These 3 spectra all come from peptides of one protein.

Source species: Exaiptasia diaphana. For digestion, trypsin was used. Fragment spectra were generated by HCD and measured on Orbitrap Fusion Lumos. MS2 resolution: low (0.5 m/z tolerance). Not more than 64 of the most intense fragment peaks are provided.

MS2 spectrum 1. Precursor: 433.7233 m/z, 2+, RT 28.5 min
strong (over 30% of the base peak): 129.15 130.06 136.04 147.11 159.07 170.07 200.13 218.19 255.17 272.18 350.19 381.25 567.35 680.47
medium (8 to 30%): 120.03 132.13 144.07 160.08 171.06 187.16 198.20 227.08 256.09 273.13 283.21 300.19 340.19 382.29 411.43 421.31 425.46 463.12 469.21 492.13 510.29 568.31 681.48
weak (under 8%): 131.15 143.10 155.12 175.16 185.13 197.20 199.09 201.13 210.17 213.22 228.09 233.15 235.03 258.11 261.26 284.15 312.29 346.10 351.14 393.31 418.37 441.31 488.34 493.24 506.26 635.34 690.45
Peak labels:
129.15: y1-H2O
136.04: Y immonium
147.11: y1
200.13: y2-H2O
218.19: y2
272.18: a2
300.19: b2
381.25: y3
382.29: y3 iso1
510.29: y4
567.35: y5
568.31: y5 iso1
680.47: y6
681.48: y6 iso1
Assignment: WLGEYAK
Estimated probability: 99%

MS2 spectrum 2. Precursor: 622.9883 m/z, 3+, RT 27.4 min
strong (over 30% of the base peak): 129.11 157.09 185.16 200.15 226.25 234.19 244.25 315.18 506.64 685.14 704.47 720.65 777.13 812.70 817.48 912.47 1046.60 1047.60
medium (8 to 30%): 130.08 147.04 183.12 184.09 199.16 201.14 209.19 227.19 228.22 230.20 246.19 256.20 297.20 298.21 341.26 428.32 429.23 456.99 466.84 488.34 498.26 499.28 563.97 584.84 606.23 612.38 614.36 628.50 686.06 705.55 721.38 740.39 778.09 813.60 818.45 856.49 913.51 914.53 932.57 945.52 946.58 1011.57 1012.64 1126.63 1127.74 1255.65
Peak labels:
129.11: y1-H2O
147.04: y1
199.16: y3^2+
226.25: b2-H2O
234.19: y2
244.25: b2
297.20: b3-H2O
315.18: b3
428.32: b4
456.99: y8^2+ or y12^3+
498.26: y4
506.64: y9^2+ or b10^2+
563.97: y10^2+
584.84: y16^3+
612.38: y5 or b6
628.50: y11^2+ or b12^2+
685.14: y12^2+
720.65: y13^2+
740.39: y6
777.13: y14^2+
812.70: y15^2+
817.48: b15^2+
856.49: b8
912.47: y8
913.51: y8 iso1
1011.57: y9
1126.63: y10
1127.74: y10 iso1
1255.65: y11 or b12
Assignment: DKAIALEDVGDKNTYSK
Estimated probability: 99%

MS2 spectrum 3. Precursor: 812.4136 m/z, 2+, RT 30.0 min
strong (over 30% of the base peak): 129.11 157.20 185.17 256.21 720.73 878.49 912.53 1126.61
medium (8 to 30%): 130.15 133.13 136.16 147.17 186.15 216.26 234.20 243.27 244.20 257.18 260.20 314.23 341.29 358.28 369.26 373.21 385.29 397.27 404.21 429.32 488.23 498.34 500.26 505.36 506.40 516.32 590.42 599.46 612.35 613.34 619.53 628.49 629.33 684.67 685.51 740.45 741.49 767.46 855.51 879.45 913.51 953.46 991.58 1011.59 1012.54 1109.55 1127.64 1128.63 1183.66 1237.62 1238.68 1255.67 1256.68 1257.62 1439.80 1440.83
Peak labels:
129.11: y1-H2O
136.16: Y immonium
147.17: y1
157.20: a2
185.17: b2
234.20: y2
256.21: b3
341.29: a4
369.26: b4
397.27: y3
498.34: y4 or b5
612.35: y5
613.34: b6
628.49: y11^2+
720.73: y13^2+
740.45: y6
741.49: y6 iso1
855.51: y7
912.53: y8
913.51: y8 iso1
1011.59: y9
1109.55: b11-NH3 or y10-NH3
1126.61: y10
1127.64: y10 iso1
1237.62: y11-H2O
1238.68: y11-H2O iso1
1255.67: y11
1256.68: y11 iso1
1439.80: y13
1440.83: y13 iso1
Assignment: AIALEDVGDKNTYSK
Estimated probability: 99%

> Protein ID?
Transferrin-like domain-containing protein (A0A913YRB0).

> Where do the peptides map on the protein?
DKAIALEDVGDKNTYSK (711-727), AIALEDVGDKNTYSK (713-727), WLGEYAK (728-734).

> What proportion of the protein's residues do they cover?
3% coverage, from 24 of 773 residues.